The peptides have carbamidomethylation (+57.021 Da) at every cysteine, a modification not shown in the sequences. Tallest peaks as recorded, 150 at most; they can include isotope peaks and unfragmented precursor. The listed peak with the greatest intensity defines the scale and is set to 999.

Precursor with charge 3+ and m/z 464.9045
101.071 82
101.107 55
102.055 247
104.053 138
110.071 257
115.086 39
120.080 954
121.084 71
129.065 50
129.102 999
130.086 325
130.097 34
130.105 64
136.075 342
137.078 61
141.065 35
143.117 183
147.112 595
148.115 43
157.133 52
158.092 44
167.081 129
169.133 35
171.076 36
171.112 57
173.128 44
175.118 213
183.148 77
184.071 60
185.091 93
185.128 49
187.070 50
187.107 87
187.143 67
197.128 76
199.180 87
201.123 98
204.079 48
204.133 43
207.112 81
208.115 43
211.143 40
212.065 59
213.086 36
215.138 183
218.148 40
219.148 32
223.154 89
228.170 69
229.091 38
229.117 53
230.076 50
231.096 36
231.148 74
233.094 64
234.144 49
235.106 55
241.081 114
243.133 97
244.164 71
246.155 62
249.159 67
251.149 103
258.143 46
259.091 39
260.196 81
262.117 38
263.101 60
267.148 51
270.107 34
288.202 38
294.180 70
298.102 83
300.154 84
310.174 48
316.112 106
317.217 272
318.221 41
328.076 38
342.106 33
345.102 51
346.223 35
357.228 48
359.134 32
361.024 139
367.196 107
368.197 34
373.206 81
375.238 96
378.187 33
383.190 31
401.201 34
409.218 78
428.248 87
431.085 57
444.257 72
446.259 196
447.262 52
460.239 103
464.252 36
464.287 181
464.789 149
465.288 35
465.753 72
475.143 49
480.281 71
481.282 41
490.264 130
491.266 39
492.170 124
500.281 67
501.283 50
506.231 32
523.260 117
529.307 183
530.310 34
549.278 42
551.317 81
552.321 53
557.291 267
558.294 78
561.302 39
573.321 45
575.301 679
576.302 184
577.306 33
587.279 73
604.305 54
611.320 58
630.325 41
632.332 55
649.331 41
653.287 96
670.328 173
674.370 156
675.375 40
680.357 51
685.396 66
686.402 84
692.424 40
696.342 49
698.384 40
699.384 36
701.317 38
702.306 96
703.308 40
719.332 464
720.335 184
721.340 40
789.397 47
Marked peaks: a_1 (101.107); immonium E (102.055); immonium F (120.080); immonium F M+1 (121.084); y_1-H2O (129.102); y_1-NH3 (130.086); y_1-H2O M+1 (130.105); y_1 (147.112); y_1 M+1 (148.115); b_2-NH3 (211.143); b_2 (228.170); y_2 (260.196); EEG-H2O internal (298.102); EGL internal (300.154); EEG internal (316.112); y_3 (317.217); y_3 M+1 (318.221); DND internal (345.102); b_3-H2O (357.228); b_3 (375.238); y_4-H2O (428.248); y_4 (446.259); y_4 M+1 (447.262); b_4 (490.264); b_4 M+1 (491.266); FDND internal (492.170); y_5-H2O (557.291); y_5-H2O M+1 (558.294); y_5 (575.301); y_5 M+1 (576.302); y_5 M+2 (577.306); b_5-NH3 (587.279); b_5 (604.305); y_6 (674.370); y_6 M+1 (675.375); b_6-H2O (701.317); b_6-NH3 (702.306); b_6-NH3 M+1 (703.308); b_6 (719.332); b_6 M+1 (720.335); b_6 M+2 (721.340); y_7 (789.397)
ID: KVFDNDVEEGLK (99%)
PTMs: none | Molecular formula: C61H97N15O22 | Calculated monoisotopic mass: 1391.6933 Da | Explained intensity: 49% | Bonds covered: 10 of 11 | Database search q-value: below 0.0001 | From protein: Eukaryotic translation initiation factor 2 subunit 2 (EIF2S2, A0A671VTR2) | Residues: 113-124 | Taxon: Sparus aurata | Measured neutral mass: 1391.692 Da

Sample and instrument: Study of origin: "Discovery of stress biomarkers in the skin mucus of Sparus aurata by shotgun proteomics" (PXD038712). The origin of the sample is Sparus aurata. Recorded for this sample: material: skin mucus; treatment: hypoxia. The peptides come from proteins digested with trypsin. Measured on Q Exactive.